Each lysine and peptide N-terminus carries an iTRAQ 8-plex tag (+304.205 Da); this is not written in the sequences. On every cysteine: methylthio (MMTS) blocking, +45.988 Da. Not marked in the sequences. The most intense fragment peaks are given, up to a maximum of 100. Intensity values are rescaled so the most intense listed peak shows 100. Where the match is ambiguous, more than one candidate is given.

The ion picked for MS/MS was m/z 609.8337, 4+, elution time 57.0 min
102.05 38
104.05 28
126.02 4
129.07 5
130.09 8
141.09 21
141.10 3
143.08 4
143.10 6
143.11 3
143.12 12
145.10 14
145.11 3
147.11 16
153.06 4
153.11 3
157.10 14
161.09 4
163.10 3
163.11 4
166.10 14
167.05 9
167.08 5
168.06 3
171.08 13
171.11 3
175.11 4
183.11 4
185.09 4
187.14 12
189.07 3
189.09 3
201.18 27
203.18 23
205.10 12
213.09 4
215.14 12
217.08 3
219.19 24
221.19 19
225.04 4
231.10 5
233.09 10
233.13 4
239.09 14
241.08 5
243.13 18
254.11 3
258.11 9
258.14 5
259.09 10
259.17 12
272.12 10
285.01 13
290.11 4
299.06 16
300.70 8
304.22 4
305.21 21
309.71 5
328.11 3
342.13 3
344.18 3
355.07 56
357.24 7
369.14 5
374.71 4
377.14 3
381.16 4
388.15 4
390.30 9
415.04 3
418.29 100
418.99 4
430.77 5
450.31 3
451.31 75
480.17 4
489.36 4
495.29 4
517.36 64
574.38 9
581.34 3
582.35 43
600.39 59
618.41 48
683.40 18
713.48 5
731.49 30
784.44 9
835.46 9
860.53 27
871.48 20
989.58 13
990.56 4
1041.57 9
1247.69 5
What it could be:
1) LVTLEETSSMGISTTMK [50%]
2) LVTLEESSTMGISTTMK [50%]
The fragments do not clearly separate these candidates.
Precursor neutral mass: 2435.306 Da
Interpreted peaks for the first candidate: 102.05 imm. E; 104.05 imm. M; 143.12 internal GI-CO; 161.09 internal TS-CO; 171.08 internal TS-H2O; 171.11 internal GI; 187.14 internal TL-CO; 189.07 internal MG; 189.09 internal TS; 205.10 internal TM-CO; 213.09 internal ET-H2O; 215.14 internal TL; 231.10 internal ET; 233.09 internal TM; 241.08 internal EE-H2O; 243.13 internal LE; 258.14 internal GIS; 259.09 internal EE; 344.18 internal TLE; 390.30 a(1); 418.29 b(1); 451.31 y(1); 489.36 a(2); 517.36 b(2); 582.35 y(2); 600.39 b(3)-H2O; 618.41 b(3); 683.40 y(3); 713.48 b(4)-H2O; 731.49 b(4); 784.44 y(4); 860.53 b(5); 871.48 y(5); 989.58 b(6); 1041.57 y(7)

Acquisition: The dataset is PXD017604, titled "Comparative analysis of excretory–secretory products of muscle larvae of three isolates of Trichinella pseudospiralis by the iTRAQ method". The sample originates from Trichinella pseudospiralis. ES proteins digested enzymatically, labelled with iTRAQ (113/117 USA, 114/118 AUS, 115/119 RUS), pooled and fractionated; LC-MS/MS on Q Exactive. The sample: material: excretory-secretory products of muscle larvae; time: muscle larva stage; isolates mixed: USA, Australia, Russia (2 channels each). Proteolytic enzyme: trypsin. MS used: Q Exactive.